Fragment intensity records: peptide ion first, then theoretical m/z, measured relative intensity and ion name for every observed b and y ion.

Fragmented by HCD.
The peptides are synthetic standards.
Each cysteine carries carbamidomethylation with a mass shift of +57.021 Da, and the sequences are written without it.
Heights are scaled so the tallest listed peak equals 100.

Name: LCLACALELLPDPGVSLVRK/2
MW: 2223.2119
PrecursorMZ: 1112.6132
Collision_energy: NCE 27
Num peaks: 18
274.122 7 b2
458.243 8 b4
689.311 13 b6
802.395 10 b7
855.541 100 y8
931.438 21 b8
976.056 5 y18(2+)
1044.522 25 b9
1067.621 86 y10
1157.606 19 b10
1180.705 28 y11
1293.789 19 y12
1369.685 5 b12
1422.832 19 y13
1535.916 13 y14
1606.953 13 y15
1766.983 7 y16
1951.104 4 y18

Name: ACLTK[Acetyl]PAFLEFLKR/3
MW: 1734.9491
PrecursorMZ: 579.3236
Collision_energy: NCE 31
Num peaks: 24
175.119 5 y1
232.075 35 b2
303.214 3 y2
308.660 1 b5(2+)
345.159 4 b3
403.250 2 y6(2+)
416.298 3 y3
446.207 2 b4
476.784 4 y7(2+)
512.303 3 y8(2+)
560.829 58 y9(2+)
563.366 12 y4
616.312 4 b5
645.882 34 y10(2+)
692.409 19 y5
696.406 17 y11(2+)
713.365 1 b6
752.948 21 y12(2+)
784.402 1 b7
805.493 17 y6
952.561 18 y7
1023.599 10 y8
1120.651 100 y9
1290.757 2 y10

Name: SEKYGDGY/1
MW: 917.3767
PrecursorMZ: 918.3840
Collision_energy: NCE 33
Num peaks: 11
182.081 6 y1
217.082 17 b2
239.103 6 y2
345.177 29 b3
354.130 6 y3
508.240 100 b4
565.262 29 b5
574.214 31 y5
680.289 41 b6
702.309 66 y6
737.310 13 b7

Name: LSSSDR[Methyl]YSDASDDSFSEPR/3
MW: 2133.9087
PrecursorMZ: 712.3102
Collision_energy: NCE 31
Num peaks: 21
175.119 3 y1
201.123 25 b2
272.172 48 y2
401.214 7 y3
488.246 45 y4
635.315 36 y5
722.347 43 y6
750.808 2 b14(2+)
823.358 12 y14(2+)
837.374 34 y7
910.427 3 b8
924.388 18 y16(2+)
952.401 29 y8
967.904 100 y17(2+)
1011.420 90 y18(2+)
1025.453 19 b9
1039.433 24 y9
1096.491 13 b10
1110.470 13 y10
1183.523 5 b11
1225.497 3 y11

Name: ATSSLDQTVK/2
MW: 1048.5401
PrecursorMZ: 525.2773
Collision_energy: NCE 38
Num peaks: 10
147.113 64 y1
173.092 44 b2
246.181 21 y2
347.229 42 y3
475.287 37 y4
590.314 87 y5
703.398 57 y6
790.430 89 y7
877.463 100 y8
978.510 5 y9

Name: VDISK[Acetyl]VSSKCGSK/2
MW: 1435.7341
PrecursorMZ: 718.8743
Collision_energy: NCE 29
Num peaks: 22
147.113 12 y1
215.103 17 b2
234.145 4 y2
291.166 11 y3
328.187 9 b3
415.219 9 b4
451.197 17 y4
511.769 14 y9(2+)
555.285 74 y10(2+)
579.292 9 y5
585.324 19 b5
611.827 93 y11(2+)
666.324 17 y6
669.340 59 y12(2+)
684.393 8 b6
753.356 100 y7
852.424 87 y8
1022.530 40 y9
1109.562 59 y10
1222.646 8 y11
1290.636 4 b12
1337.673 3 y12